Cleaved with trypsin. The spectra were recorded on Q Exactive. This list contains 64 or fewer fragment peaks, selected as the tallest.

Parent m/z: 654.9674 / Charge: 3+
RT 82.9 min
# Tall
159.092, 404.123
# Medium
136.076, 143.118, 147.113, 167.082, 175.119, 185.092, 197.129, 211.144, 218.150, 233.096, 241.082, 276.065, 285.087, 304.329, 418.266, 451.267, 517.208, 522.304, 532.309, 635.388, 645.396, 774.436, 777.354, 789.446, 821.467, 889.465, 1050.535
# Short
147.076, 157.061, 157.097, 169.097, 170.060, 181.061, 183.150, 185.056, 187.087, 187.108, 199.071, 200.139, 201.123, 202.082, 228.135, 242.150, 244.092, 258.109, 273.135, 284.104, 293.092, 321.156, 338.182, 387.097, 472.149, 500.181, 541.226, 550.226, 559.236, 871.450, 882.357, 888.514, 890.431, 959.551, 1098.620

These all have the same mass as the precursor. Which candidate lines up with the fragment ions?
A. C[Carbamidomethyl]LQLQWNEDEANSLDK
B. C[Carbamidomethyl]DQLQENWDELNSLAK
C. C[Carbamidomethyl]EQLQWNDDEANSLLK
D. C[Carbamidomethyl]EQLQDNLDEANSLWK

The answer is B. b and y ions with a match: 1 for A, 10 for B, 4 for C and 1 for D.

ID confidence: 0.99
Ion assignments: 147.11 = y1 | 159.09 = immonium W | 200.14 = y2-H2O | 201.12 = y2-NH3 | 202.08 = int(NS) | 218.15 = y2 | 228.14 = int(LN) | 242.15 = int(QL) | 244.09 = int(DQ) | 258.11 = int(QE) | 276.07 = b2 | 387.10 = b3-NH3 | 404.12 = b3 | 418.27 = y4 | 500.18 = b4-NH3 | 517.21 = b4 | 532.31 = y5 | 645.40 = y6 | 774.44 = y7 | 871.45 = y8-H2O | 889.47 = y8